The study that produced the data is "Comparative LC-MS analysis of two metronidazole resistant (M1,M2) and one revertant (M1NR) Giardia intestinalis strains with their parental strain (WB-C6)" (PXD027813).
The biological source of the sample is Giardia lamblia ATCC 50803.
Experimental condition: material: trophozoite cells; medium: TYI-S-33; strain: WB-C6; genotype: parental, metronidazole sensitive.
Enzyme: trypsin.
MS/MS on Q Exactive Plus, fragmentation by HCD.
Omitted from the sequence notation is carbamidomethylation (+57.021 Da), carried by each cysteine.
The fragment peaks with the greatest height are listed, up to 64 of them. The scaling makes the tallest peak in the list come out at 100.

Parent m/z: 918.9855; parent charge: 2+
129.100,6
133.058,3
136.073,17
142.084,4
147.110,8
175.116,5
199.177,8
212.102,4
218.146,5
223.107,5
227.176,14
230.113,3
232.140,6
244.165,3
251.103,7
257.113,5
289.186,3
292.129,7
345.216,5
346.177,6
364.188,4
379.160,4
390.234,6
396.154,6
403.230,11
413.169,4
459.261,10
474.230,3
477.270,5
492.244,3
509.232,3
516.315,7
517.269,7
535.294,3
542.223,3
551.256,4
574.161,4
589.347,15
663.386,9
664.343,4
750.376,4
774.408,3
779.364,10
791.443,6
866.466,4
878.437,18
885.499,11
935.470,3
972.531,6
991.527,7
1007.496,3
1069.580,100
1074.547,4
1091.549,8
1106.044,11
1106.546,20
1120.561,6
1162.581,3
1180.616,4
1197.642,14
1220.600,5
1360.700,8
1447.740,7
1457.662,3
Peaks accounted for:
- 175.116: y1 +R
- 589.347: y5
- 885.499: y8 +PAQ
- 972.531: y9 +S
- 1069.580: y10 +P
- 535.294: y10(2+)
- 1197.642: y11 +Q
- 1360.700: y12 +Y
- 1447.740: y13 +S
- 227.176: b2 +LL
- 390.234: b3 +Y
- 477.270: b4 +S
- 1120.561: b10
- 1180.616: y11-NH3
- 459.261: b4-H2O
- 750.376: b6-H2O
- 199.177: a2
- 223.107: internal YS-CO
- 251.103: internal YS
- 292.129: internal YQ
- 346.177: internal LYS-H2O
- 364.188: internal LYS
- 379.160: internal SYQ
- 542.223: internal YSYQ
- 136.073: Imm-Y
Match: LLYSYQPSPAQPAFVR (secure, 99%)
Modified residues: none
Formula: C87H129N21O23
Share of listed intensity explained: 55%
Cleavages seen: 10 of 15
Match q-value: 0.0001
Species: Giardia intestinalis